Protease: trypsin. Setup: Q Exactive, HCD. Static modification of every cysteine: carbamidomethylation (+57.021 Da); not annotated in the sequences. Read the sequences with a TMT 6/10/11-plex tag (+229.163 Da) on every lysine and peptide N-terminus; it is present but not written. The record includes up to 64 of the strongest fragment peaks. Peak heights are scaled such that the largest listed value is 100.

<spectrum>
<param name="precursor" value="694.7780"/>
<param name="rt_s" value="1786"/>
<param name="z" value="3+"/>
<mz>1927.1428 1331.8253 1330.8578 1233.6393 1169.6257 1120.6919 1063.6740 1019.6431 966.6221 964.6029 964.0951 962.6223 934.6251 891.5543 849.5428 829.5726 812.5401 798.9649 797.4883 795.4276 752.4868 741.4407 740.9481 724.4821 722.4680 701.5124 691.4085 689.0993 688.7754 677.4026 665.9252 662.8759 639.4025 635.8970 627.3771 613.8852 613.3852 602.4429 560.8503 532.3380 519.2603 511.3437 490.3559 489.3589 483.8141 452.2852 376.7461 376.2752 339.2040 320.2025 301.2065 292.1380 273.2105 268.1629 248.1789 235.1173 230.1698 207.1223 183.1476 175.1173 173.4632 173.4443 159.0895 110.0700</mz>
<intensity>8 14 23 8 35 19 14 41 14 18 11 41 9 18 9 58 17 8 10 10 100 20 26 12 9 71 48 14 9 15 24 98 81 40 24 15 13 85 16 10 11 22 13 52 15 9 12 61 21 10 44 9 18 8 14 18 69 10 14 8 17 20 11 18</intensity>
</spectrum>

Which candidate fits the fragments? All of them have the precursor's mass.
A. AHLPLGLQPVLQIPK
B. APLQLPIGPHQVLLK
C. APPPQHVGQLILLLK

Option B: APLQLPIGPHQVLLK.

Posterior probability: 0.99
Fragment annotation: 110.0700 (imm(H)) | 207.1223 (int(PH-CO)) | 230.1698 (tag ion) | 235.1173 (int(PH)) | 268.1629 (int(PIG)) | 273.2105 (a1) | 292.1380 (int(GPH)) | 301.2065 (b1) | 339.2040 (int(PLQ)) | 376.2752 (y1) | 452.2852 (int(PLQL)) | 483.8141 (y6^2) | 489.3589 (y2) | 511.3437 (b3) | 532.3380 (y7^2) | 560.8503 (y8^2) | 602.4429 (y3) | 627.3771 (b10^2) | 639.4025 (b4) | 665.9252 (y10^2) | 688.7754 (parent-H2O^3) | 689.0993 (parent-NH3^3) | 691.4085 (b11^2) | 701.5124 (y4) | 722.4680 (y11^2) | 740.9481 (b12^2) | 752.4868 (b5) | 797.4883 (b13^2) | 812.5401 (y5-NH3) | 829.5726 (y5) | 849.5428 (b6) | 891.5543 (y14^2) | 934.6251 (a7) | 962.6223 (b7) | 966.6221 (y6) | 1019.6431 (b8) | 1063.6740 (y7) | 1120.6919 (y8) | 1330.8578 (y10)